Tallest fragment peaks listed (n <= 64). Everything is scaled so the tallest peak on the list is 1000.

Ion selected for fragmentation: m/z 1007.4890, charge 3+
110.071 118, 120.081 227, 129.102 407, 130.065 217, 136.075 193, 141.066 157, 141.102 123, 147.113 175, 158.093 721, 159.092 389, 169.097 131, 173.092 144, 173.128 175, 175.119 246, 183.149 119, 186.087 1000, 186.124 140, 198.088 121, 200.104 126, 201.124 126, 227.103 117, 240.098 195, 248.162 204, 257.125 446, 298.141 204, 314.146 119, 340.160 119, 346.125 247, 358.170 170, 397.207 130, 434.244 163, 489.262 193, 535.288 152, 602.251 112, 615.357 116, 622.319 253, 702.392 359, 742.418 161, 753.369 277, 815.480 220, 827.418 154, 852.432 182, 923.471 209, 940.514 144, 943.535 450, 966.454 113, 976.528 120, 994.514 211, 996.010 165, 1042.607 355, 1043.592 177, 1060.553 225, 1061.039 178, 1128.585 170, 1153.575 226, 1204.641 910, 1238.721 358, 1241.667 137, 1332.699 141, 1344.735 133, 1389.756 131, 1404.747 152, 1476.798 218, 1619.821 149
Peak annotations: [(147.11, "y1 +K"), (248.16, "y2 +T"), (434.24, "y3 +W"), (535.29, "y4 +T"), (622.32, "y5 +S"), (753.37, "y6 +M"), (852.43, "y7 +V"), (923.47, "y8 +A"), (994.51, "y9 +A"), (1204.64, "y11 +PI"), (1389.76, "y13 +GK"), (1476.80, "y14 +S"), (996.01, "y19²⁺"), (1060.55, "y20²⁺ +E"), (1153.58, "y21²⁺ +W"), (186.09, "b2 +NA"), (257.13, "b3 +A"), (358.17, "b4 +T"), (602.25, "b6 +ED"), (129.10, "y1-H2O"), (240.10, "b3-NH3"), (340.16, "b4-H2O"), (158.09, "a2"), (173.09, "internal AT"), (173.13, "internal SL-CO"), (186.12, "internal GK"), (201.12, "internal SL"), (346.13, "internal TED"), (159.09, "immonium W")]
Candidate: NAATEDLWESLENASGKPIAAVMSTWTK (0.99)
PTMs: none; Precursor error: -4.8 ppm; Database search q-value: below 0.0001; From protein: Aminopeptidase (NPEPPS, G1U2R2); Protein's organism: Oryctolagus cuniculus; Precursor neutral mass: 3019.445 Da; Residues whose order the peaks leave open: N1-A2, E5-D6, S10-A14, G16-K17, P18-I19

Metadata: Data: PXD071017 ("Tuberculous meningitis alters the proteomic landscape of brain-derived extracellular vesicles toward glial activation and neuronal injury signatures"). Species: Oryctolagus cuniculus. Recorded for this sample: material: brain-derived extracellular vesicles. The peptides result from digestion with trypsin. Acquired on Orbitrap Exploris 240.